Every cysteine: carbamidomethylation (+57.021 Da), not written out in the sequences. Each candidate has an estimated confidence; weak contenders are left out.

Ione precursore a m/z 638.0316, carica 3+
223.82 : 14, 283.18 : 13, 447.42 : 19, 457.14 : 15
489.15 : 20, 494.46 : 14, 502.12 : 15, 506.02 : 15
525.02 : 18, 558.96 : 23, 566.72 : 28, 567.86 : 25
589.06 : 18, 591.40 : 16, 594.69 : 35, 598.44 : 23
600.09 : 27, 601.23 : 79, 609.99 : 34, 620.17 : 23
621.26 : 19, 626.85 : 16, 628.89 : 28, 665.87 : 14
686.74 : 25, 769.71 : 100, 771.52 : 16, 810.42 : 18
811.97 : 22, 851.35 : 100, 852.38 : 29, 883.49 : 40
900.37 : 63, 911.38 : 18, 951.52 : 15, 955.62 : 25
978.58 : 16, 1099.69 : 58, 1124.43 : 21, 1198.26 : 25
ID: IPYGVIAVAAGEGVHALFK, near certain
Error: +5.8 ppm
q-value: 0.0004
Protein match: DhaL domain-containing protein (C8U37_12628, A0A2T5IAE7)
Position in protein: 339-357
Precursor neutral mass: 1911.073 Da
Marked peaks:
851.35	y17(2+)
769.71	y16(2+)
900.37	y8
1099.69	y11
883.49	b18(2+)
600.09	y12(2+) or b13(2+)
955.62	b10
810.42	b17(2+)
771.52	y7
502.12	a5

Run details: The material is from Trichococcus patagoniensis. Sample conditions: strain: DSM 18806T; material: cells; treatment: growth at 30 °C; extract: French press lysate, in-gel tryptic digest; fraction: gel slice a. Digested with trypsin. Peptides were fragmented with CID and the spectra were recorded on LTQ Orbitrap. MS2 resolution: low (0.5 m/z tolerance).